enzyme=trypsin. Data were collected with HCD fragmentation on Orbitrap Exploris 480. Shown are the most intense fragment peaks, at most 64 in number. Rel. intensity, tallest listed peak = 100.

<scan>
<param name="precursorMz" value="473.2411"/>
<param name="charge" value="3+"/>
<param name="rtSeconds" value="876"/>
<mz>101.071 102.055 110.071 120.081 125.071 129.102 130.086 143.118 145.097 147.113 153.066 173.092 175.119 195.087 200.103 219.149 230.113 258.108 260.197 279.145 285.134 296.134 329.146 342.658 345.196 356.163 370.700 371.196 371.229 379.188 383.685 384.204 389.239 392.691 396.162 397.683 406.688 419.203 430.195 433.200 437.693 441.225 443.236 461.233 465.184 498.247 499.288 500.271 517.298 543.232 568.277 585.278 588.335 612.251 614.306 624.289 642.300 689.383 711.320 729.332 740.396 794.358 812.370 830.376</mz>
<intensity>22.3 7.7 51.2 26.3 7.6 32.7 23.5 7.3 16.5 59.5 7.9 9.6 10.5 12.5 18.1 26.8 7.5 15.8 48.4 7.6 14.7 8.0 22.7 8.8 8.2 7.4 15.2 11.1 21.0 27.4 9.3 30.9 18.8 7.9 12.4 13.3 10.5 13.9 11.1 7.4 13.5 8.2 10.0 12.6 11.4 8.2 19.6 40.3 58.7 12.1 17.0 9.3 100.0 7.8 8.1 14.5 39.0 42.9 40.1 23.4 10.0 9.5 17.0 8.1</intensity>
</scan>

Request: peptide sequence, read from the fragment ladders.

The precursor appears at m/z 473.2411 with charge 3+; its neutral mass is 1416.701 Da.

Beginning at water plus a proton (19.018), read the y ions from the C-terminus:
y1 147.113: +128.095 = K
y2 260.197: +113.084 = L/I
y3 389.239: +129.042 = E
y4 517.298: +128.059 = Q
y5 588.335: +71.037 = A
y6 689.383: +101.048 = T
Delta (MH+ - last y): 728.33 = a gap (residues unknown)

b ladder (N-terminus first), start = proton (1.007):
b? 384.204: +383.197 = a gap (residues unknown)
b? 441.225: +57.021 = G
b? 498.247: +57.022 = G
b? 585.278: +87.031 = S
b? 642.300: +57.022 = G
b? 729.332: +87.032 = S
b? 830.376: +101.044 = T

Together the steps give <gap 383.197>GGSGSTAQELK, with each open stretch written as its mass. L is written for L/I.

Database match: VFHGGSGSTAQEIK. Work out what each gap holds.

The gap of 383.197 is VFH, calculated 383.196.
Calculated mass 1416.700 Da; observed 1416.701 Da.

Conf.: very high, 99%
Explained peaks: 101.071: imm Q, 102.055: imm E, 110.071: imm H, 120.081: imm F, 129.102: y1-H2O, 130.086: y1-NH3, 145.097: int(TA-CO), 147.113: y1, 173.092: int(TA), 195.087: int(HG), 200.103: int(AQ), 219.149: a2, 230.113: int(QE-CO), 258.108: int(QE), 260.197: y2, 285.134: int(FH), 329.146: int(AQE), 345.196: y6++, 356.163: b8-H2O++, 371.229: y3-H2O, 384.204: b3, 389.239: y3, 406.688: b9-H2O++, 430.195: int(TAQE), 441.225: b4, 498.247: b5, 499.288: y4-H2O, 500.271: y4-NH3, 517.298: y4, 585.278: b6, 588.335: y5, 614.306: a7, 624.289: b7-H2O, 642.300: b7, 689.383: y6, 711.320: b8-H2O, 729.332: b8, 812.370: b9-H2O, 830.376: b9